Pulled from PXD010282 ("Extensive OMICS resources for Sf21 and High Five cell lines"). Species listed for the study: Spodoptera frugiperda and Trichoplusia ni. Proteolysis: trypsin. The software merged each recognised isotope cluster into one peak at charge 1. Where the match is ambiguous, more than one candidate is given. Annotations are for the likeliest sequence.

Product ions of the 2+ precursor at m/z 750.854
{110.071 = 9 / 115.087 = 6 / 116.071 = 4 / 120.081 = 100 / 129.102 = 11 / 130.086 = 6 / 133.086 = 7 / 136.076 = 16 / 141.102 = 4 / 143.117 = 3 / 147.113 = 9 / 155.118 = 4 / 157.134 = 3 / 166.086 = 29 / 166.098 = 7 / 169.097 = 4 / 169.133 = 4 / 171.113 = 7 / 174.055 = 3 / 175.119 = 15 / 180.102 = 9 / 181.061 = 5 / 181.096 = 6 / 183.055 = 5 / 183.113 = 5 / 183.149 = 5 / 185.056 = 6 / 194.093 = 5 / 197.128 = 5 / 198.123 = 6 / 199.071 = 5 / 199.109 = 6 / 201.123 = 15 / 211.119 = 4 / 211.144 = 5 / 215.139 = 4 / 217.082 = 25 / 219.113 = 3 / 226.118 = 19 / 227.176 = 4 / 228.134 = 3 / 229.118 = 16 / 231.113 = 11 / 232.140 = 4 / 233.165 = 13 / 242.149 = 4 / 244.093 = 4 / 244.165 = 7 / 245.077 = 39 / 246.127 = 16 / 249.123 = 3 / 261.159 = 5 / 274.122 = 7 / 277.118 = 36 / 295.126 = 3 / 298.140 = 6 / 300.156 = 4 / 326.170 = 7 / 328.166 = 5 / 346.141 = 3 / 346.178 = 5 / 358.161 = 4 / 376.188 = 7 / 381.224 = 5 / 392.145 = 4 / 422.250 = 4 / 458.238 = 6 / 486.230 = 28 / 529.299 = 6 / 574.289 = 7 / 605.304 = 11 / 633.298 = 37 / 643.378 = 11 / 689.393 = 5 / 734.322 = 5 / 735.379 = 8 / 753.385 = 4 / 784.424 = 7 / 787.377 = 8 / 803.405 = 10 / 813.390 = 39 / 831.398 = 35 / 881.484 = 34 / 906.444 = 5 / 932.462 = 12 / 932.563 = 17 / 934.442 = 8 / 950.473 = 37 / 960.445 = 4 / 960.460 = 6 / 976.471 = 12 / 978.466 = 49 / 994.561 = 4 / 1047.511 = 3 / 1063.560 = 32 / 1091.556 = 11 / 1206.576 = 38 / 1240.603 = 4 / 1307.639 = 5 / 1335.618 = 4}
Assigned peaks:
m/z 120.081: Imm-F
m/z 978.466: b8
m/z 813.390: b7-H2O
m/z 1206.576: b10
m/z 633.298: b5
m/z 950.473: a8
m/z 277.118: y2-H2O
m/z 831.398: b7
m/z 1063.560: a9
m/z 166.086: y1
m/z 486.230: b4
m/z 1091.556: b9
m/z 605.304: a5
m/z 803.405: a7
m/z 574.289: int PTFID
m/z 376.188: int FID
m/z 960.460: b8-H2O
m/z 458.238: a4
m/z 346.178: int FPT
m/z 328.166: int FPT-H2O
m/z 1335.618: b11
m/z 211.119: b2-NH3
m/z 358.161: int IDE
m/z 392.145: y3-H2O
m/z 295.126: y2
Proposed sequence: AREEFPTFIDEF
Assignment confidence: near certain
Competing matches: nothing close
Elemental formula: C70H97N15O22
Share of listed intensity explained: 48%
Bond coverage: 7 of 11
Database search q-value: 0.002
Specificity: one end was not made by the enzyme
Residues whose order the peaks leave open: A1-E4, P6-T7